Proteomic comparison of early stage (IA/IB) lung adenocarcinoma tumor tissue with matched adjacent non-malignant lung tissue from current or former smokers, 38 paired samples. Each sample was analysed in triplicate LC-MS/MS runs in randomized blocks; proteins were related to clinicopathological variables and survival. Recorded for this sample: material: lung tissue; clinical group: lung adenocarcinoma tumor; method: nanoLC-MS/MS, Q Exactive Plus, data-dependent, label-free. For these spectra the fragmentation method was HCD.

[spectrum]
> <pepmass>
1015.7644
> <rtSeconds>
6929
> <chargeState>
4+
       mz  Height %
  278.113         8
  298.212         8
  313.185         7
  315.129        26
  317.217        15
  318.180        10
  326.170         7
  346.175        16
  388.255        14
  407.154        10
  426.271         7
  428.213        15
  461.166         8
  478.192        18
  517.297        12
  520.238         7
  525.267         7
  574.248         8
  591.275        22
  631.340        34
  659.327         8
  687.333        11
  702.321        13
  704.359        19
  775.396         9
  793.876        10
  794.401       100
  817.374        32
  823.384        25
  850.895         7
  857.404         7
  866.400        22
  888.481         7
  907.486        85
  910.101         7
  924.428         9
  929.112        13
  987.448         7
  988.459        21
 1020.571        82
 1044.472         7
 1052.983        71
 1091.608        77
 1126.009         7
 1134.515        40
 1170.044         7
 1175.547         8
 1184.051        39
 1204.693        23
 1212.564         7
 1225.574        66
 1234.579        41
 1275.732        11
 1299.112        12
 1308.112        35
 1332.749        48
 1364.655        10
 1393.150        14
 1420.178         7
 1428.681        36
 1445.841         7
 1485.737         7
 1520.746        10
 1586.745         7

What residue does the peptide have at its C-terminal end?
G (glycine).

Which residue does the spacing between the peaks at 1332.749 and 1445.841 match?
Difference 113.092, in line with leucine or isoleucine (L/I) (residue mass 113.084).

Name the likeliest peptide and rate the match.
LMEDLDRNKDQEVNFQEYVTFLGALALIYNEALKG (0.99)

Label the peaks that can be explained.
278.113 internal-YN
298.212 internal-LAL
313.185 internal-GALA
315.129 internal-NEA
317.217 y3
318.180 internal-FLG
346.175 a3
388.255 y4
407.154 internal-YNE
428.213 internal-NEAL
478.192 internal-YNEA
517.297 y5
520.238 internal-QEYV
631.340 y6
702.321 b17^3
793.876 b13^2
794.401 y7
823.384 b20^3
850.895 b14^2
907.486 y8
910.101 b22^3
924.428 b15^2
929.112 b23^3
987.448 b8
988.459 b16^2
1020.571 y9
1044.472 b17-NH3^2
1052.983 b17^2
1091.608 y10
1126.009 b18-NH3^2
1134.515 b18^2
1175.547 b19-NH3^2
1184.051 b19^2
1204.693 y11
1212.564 b10-H2O
1225.574 b20-H2O^2
1234.579 b20^2
1275.732 y12
1299.112 b21-H2O^2
1308.112 b21^2
1332.749 y13
1364.655 b22^2
1393.150 b23^2
1420.178 b24-NH3^2
1428.681 b24^2
1445.841 y14
1520.746 b26^2
1586.745 b13

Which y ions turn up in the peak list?
y3, y4, y5, y6, y7, y8, y9, y10, y11, y12, y13 and y14.

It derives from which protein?
Protein S100-A6 (S100A6, P06703), residues 56 to 90.